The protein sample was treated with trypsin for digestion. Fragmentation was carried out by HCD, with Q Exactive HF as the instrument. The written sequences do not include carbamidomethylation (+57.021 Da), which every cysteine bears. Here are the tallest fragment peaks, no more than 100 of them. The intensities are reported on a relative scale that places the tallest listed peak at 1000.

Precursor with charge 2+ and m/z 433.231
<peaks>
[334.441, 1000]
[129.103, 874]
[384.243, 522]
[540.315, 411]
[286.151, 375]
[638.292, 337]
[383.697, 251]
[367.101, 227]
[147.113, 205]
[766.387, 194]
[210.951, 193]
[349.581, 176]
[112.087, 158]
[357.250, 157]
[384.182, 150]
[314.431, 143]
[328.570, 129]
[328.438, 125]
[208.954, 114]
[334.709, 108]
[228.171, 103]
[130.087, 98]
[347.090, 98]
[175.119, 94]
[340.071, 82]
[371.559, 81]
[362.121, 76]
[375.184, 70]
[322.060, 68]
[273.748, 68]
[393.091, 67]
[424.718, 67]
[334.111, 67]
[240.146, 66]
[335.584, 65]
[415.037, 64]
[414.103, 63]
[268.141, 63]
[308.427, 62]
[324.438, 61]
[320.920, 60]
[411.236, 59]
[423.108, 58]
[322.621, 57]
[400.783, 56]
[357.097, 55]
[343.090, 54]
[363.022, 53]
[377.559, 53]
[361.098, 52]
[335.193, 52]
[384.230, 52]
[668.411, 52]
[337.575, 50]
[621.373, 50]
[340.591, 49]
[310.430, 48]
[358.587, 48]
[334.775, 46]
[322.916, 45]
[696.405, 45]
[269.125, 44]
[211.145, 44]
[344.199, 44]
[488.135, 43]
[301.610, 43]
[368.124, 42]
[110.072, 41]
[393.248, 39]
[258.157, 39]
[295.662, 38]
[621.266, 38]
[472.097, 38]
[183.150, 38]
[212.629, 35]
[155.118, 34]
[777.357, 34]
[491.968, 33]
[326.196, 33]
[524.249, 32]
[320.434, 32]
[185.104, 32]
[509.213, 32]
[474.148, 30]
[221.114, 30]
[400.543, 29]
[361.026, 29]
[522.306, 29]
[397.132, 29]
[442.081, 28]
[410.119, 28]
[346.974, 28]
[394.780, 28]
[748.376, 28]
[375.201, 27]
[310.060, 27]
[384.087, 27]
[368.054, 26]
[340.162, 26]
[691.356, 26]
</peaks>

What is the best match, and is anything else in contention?
VKNS(ph)PLK (firm, 99%)

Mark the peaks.
129.103 [y1-18], 130.087 [y1-17], 147.113 [y1], 211.145 [b2-17], 228.171 [b2], 334.709 [y6-98^2], 357.250 [y3], 375.184 [y6-17^2], 383.697 [y6^2], 384.243 [precursor-98^2], 411.236 [b4-98], 424.718 [precursor-17^2], 509.213 [b4], 524.249 [y4], 540.315 [y5-98], 621.266 [y5-17], 621.373 [b6-98], 638.292 [y5], 668.411 [y6-98], 748.376 [y6-18], 766.387 [y6]

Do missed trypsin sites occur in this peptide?
The sequence shows 1: after K2.